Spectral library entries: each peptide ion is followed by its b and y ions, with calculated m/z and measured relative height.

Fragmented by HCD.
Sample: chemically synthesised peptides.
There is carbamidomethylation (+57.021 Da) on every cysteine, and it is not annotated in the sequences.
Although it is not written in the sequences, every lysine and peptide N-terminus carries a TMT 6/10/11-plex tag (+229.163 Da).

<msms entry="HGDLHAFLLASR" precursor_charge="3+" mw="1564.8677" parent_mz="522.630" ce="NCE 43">
<mass_to_charge>175.12 184.12 262.15 270.14 326.68 333.19 367.23 395.21 424.25 430.73 446.27 457.76 504.27 539.28 559.36 652.36 706.42 777.46 789.42 914.52</mass_to_charge>
<rel>18 1 4 9 1 7 8 15 3 10 13 2 2 100 14 37 21 26 2 2</rel>
<ann>"y1" "b1²⁺" "y2" "b3²⁺" "b4²⁺" "y3" "b1" "b5²⁺" "b2" "b6²⁺" "y4" "y8²⁺" "b7²⁺" "b3" "y5" "b4" "y6" "y7" "b5" "y8"</ann>
</msms>

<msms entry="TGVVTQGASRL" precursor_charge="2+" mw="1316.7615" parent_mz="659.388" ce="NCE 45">
<mass_to_charge>288.20 375.24 446.27 487.31 503.29 586.38 593.84 631.35 687.42 732.40 815.48 831.47 872.50 943.54 1030.57</mass_to_charge>
<rel>14 9 4 93 16 100 13 12 39 11 14 5 23 8 8</rel>
<ann>"y2" "y3" "y4" "b3" "y5" "b4" "b10²⁺" "y6" "b5" "y7" "b6" "y8" "b7" "b8" "b9"</ann>
</msms>

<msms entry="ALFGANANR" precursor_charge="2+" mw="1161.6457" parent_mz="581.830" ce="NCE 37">
<mass_to_charge>175.12 273.14 289.16 301.21 360.20 414.29 474.24 545.28 561.36 602.30 618.38 689.42 749.37 803.46 862.45 874.50 988.54</mass_to_charge>
<rel>81 5 9 100 12 75 8 8 49 42 86 76 57 65 53 23 34</rel>
<ann>"y1" "y5²⁺" "y2" "b1" "y3" "b2" "y4" "y5" "b3" "y6" "b4" "b5" "y7" "b6" "y8" "b7" "b8"</ann>
</msms>